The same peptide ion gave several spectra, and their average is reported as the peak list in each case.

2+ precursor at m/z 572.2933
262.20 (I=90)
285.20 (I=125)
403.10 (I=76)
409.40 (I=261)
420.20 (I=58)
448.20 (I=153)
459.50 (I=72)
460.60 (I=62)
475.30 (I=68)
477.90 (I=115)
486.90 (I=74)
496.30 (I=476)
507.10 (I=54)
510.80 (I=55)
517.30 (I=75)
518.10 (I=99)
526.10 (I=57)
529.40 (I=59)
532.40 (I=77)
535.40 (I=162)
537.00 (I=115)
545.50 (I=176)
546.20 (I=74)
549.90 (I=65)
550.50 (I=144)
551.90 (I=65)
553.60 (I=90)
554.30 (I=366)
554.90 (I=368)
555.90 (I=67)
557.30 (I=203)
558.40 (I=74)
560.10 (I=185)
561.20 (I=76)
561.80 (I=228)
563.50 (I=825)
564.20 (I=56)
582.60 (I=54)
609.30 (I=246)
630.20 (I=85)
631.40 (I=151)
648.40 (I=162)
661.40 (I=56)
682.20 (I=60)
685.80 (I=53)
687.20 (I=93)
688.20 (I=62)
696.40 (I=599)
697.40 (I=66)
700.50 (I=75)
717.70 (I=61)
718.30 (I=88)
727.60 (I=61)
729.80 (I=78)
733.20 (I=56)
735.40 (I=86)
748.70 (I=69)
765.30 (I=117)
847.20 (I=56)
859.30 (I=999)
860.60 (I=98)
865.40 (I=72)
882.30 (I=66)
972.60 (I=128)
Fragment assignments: 262.20: y2, 409.40: y3, 496.30: y4, 609.30: y5, 696.40: y6, 859.30: y7, 972.60: y8, 486.90: y8^2, 285.20: b3, 448.20: b4, 535.40: b5, 648.40: b6, 735.40: b7, 517.30: b5-H2O, 631.40: b6-NH3, 718.30: b7-NH3, 865.40: b8-NH3, 420.20: a4, 563.50: precursor-H2O^2, 697.40: y6 isotope
Top hit: GNIYSLSFSR
How sure: 99%
Other possibilities: none close
Modifications: none
Elemental formula: C51H78N14O16
Monoisotopic mass: 1142.5720 Da
Share of listed intensity explained: 53%
Bonds covered: 7 of 9
From protein: SAGA complex/transcription factor TFIID complex subunit Taf5 (taf5, O13282)
Species: Schizosaccharomyces pombe
Residues the ladder does not order: G1-N2, S9-R10

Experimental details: The sample was prepared from Schizosaccharomyces pombe. Peptide fragmentation: CID. Fragments were measured at unit resolution, so match them within 0.5 m/z.